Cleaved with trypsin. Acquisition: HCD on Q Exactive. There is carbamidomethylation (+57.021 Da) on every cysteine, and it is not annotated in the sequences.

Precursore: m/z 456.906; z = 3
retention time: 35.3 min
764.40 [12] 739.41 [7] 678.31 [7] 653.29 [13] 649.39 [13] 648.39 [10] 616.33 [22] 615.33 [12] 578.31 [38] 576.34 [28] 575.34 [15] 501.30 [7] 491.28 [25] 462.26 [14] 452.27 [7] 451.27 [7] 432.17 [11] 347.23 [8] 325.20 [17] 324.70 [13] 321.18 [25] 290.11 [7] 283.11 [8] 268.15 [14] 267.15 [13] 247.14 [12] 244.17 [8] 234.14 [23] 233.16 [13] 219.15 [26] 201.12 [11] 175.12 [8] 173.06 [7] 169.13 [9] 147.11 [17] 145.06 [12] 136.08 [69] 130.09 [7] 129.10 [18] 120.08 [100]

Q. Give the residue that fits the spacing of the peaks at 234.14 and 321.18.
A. Gap: 87.04 | Match: serine (S) | Residue mass: 87.03

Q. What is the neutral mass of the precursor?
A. Using (m/z − 1.00728) × 3, the mass is 1367.696 Da.

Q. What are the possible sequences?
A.
#1 VFTSGADLSGISSK (99%)

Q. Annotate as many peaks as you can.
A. 120.08 immonium F | 129.10 y1-H2O | 130.09 y1-NH3 | 145.06 internal-SG | 147.11 y1 | 201.12 internal-LS | 219.15 a2 | 234.14 y2 | 247.14 b2 | 321.18 y3 | 491.28 y5 | 578.31 y6 | 678.31 b7

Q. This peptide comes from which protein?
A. Serpin domain-containing protein (PSYICH_LOCUS5974, A0A9P0CSX8), residues 307 to 320.

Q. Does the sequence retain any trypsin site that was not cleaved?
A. No site was missed.